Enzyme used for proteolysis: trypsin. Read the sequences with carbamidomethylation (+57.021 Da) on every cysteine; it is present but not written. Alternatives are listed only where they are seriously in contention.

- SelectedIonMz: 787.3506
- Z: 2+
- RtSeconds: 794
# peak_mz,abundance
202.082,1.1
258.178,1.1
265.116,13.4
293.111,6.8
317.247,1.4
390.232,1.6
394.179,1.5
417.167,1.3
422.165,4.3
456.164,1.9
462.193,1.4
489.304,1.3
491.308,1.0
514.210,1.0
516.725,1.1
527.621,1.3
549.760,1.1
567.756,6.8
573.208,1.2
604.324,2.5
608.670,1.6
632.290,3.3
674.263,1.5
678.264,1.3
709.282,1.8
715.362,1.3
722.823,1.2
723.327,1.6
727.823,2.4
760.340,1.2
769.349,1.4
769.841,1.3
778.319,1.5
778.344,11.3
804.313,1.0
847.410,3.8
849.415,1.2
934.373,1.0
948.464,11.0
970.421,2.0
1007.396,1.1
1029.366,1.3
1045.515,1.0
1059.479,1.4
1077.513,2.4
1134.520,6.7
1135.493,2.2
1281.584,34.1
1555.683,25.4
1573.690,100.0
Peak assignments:
m/z 258.178: y2-NH3
m/z 265.116: a2
m/z 293.111: b2
m/z 390.232: y3
m/z 422.165: b3-H2O
m/z 489.304: y4
m/z 567.756: y10²⁺
m/z 604.324: y5
m/z 632.290: y11-H2O²⁺
m/z 709.282: b6-H2O
m/z 715.362: y6-H2O
m/z 722.823: y12²⁺
m/z 723.327: y12²⁺ 13C
m/z 778.344: precursor-H2O²⁺
m/z 847.410: y7
m/z 948.464: y8
m/z 1059.479: y9-H2O
m/z 1077.513: y9
m/z 1134.520: y10
m/z 1281.584: y11
m/z 1573.690: precursor
Hits:
  EYFGETNEDVN[+0.9840]KK - likely, 80%
Measured neutral mass: 1572.687 Da